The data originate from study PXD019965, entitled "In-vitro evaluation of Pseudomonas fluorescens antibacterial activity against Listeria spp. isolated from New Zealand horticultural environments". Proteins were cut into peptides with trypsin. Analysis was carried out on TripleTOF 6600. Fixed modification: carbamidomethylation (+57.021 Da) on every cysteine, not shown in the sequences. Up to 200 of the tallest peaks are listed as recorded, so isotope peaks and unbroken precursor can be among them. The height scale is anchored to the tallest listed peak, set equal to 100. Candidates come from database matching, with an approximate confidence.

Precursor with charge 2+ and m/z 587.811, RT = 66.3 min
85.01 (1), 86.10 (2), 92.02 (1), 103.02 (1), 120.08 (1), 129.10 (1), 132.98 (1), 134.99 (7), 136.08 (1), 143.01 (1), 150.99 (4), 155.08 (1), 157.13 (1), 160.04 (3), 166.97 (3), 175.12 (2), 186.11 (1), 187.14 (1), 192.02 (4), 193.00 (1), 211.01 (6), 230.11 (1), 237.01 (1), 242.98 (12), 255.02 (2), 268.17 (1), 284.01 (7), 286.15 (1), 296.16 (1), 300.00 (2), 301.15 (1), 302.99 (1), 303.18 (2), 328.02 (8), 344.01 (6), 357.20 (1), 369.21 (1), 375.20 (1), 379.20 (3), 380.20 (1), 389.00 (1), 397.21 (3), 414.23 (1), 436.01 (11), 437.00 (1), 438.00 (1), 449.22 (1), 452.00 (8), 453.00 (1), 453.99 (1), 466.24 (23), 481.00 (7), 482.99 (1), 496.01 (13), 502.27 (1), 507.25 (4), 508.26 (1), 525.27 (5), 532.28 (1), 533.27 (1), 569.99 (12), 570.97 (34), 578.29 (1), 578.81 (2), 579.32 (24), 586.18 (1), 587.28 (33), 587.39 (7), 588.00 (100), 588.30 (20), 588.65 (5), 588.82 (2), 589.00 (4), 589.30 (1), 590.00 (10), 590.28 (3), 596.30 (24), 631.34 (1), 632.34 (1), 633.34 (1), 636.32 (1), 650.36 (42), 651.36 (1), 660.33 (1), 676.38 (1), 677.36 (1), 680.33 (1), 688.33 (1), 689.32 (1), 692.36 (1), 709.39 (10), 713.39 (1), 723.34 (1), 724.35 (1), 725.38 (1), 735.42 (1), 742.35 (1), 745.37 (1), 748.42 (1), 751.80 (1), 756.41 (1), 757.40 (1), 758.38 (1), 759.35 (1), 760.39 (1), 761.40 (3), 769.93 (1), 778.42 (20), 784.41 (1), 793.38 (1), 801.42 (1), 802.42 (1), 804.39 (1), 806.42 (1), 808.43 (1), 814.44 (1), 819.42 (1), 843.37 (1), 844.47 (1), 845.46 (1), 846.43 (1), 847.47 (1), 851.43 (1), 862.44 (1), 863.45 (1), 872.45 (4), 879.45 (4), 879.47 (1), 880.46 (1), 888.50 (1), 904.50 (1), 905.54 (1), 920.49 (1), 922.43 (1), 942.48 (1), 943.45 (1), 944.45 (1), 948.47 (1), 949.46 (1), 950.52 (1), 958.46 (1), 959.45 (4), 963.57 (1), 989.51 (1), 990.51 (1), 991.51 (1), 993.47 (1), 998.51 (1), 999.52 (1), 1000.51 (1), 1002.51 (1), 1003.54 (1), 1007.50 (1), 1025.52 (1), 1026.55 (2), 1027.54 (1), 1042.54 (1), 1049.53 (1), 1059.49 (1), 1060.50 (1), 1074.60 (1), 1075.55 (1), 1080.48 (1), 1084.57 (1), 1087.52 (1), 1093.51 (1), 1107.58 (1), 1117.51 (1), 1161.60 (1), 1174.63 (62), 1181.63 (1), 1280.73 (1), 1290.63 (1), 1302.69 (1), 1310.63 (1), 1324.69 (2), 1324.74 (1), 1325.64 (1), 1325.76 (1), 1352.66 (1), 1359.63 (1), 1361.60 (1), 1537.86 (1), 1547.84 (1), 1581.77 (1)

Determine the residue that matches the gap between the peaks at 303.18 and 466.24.
gap=163.06; residue=tyrosine (Y); residue mass=163.06

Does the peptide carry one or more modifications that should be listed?
Yes, it carries cyclisation to pyroglutamate on the N-terminus.

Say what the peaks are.
y1	175.12
y2	303.18
y3	466.24
y4	579.32
y5	650.36
y6	778.42
y7	879.47
y8	950.52
b3	296.16
b4	397.21
b5	525.27
b6	596.30
b7	709.39
b8	872.45
y2-NH3	286.15
y5-NH3	633.34
y6-NH3	761.40
y7-NH3	862.44
b4-H2O	379.20
b5-H2O	507.25
b6-H2O	578.29
b7-NH3	692.36
a3	268.17
precursor-H2O++	578.81
precursor	1174.63
internal TQ	230.11
internal ATQ	301.15
imm(L/I)	86.10
imm(Y)	136.08
b4-H2O isotope	380.20
b5-H2O isotope	508.26
y5 isotope	651.36

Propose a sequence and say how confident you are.
[-17.0265]-QLATQALYQR
Match confidence: 0.99

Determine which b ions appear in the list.
b3, b4, b5, b6, b7 and b8.

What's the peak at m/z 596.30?
The m/z 596.30 peak is b6, meaning the first 6 residues (QLATQA), charge 1+.

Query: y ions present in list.
y1, y2, y3, y4, y5, y6, y7 and y8.

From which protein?
Transcription antitermination protein NusB (nusB, C3K2R8), residues 33 to 42.